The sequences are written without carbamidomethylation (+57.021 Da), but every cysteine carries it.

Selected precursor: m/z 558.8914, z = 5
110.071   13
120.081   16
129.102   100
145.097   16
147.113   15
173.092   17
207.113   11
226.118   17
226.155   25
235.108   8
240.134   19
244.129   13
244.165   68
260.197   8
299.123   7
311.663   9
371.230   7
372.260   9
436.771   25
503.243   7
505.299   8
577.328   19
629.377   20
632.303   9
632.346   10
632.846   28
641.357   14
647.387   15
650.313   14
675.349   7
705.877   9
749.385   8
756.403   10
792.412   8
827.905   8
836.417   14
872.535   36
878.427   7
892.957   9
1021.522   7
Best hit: ATDKSFVEKLCTEQGSHPKFQKPK
Conf.: 99%
Lower-ranked matches: nothing close
Mods: only the fixed ones
Calculated mass: 2789.4170 Da
Precursor error: +1.3 ppm
Explained intensity: 90%
Species: Homo sapiens
Precursor neutral mass: 2789.421 Da
Peak labels: y1 at 147.113; y2 at 244.165; y3 at 372.260; y5 at 647.387; y7 at 872.535; y7++ at 436.771; y8++ at 505.299; y10++ at 577.328; y11++ at 641.357; y12++ at 705.877; y13++ at 756.403; y14++ at 836.417; y15++ at 892.957; y17++ at 1021.522; y20+++ at 792.412; b2 at 173.092; b5 at 503.243; b6 at 650.313; b7 at 749.385; b8 at 878.427; y1-H2O at 129.102; y2-H2O at 226.155; y11-H2O++ at 632.346; y11-NH3++ at 632.846; y14-NH3++ at 827.905; b6-H2O at 632.303; a2 at 145.097; internal SF-CO at 207.113; internal SF at 235.108; internal DK at 244.129; internal EKL at 371.230; internal PKFQK at 629.377; immonium H at 110.071; immonium F at 120.081

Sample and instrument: The sample was obtained from Homo sapiens. Experimental condition: clinical group: histologically normal; time: adult; material: gallbladder; extract: basic reversed-phase peptide fractionation; method: basic reversed-phase fractionation, LTQ Orbitrap Elite; fraction: 12. Cleaved with trypsin. The data were collected using HCD fragmentation.